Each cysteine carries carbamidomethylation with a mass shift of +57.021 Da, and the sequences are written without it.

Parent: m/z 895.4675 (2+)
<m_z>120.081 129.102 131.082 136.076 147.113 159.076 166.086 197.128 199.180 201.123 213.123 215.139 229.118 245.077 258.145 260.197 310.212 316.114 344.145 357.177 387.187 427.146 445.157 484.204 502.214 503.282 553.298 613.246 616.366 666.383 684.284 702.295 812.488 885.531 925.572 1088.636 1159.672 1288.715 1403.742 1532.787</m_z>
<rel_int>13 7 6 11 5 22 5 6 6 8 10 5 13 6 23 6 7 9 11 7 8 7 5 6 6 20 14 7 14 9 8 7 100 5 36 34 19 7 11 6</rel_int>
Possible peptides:
  SAVEDEAYLPVINELK, 99%
Modified residues: none
Elemental formula: C80H128N18O28
Monoisotopic mass: 1788.9145 Da
Precursor error: +3.3 ppm
Matched intensity: 90%
Bonds covered: 12 of 15
Observed mass: 1788.920 Da
Order taken from the database: S1-A2, P10-V11, N13-E14
Peak assignments:
147.113	y(1) +K
260.197	y(2) +L
503.282	y(4) +NE
616.366	y(5) +I
812.488	y(7) +PV
925.572	y(8) +L
1088.636	y(9) +Y
1159.672	y(10) +A
1288.715	y(11) +E
1403.742	y(12) +D
1532.787	y(13) +E
159.076	b(2) +SA
258.145	b(3) +V
387.187	b(4) +E
502.214	b(5) +D
702.295	b(7) +EA
129.102	y(1)-H2O
484.204	b(5)-H2O
613.246	b(6)-H2O
684.284	b(7)-H2O
131.082	a(2)
197.128	PV internal
201.123	VE-CO internal
229.118	VE internal
245.077	ED internal
310.212	LPV internal
316.114	DEA internal
344.145	VED internal
357.177	INE internal
445.157	EDEA internal
553.298	PVINE internal
666.383	PVINEL internal
136.076	immonium Y

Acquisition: Material from Legionella pneumophila was analysed. Proteolytic enzyme: trypsin. Instrument: Q Exactive, HCD.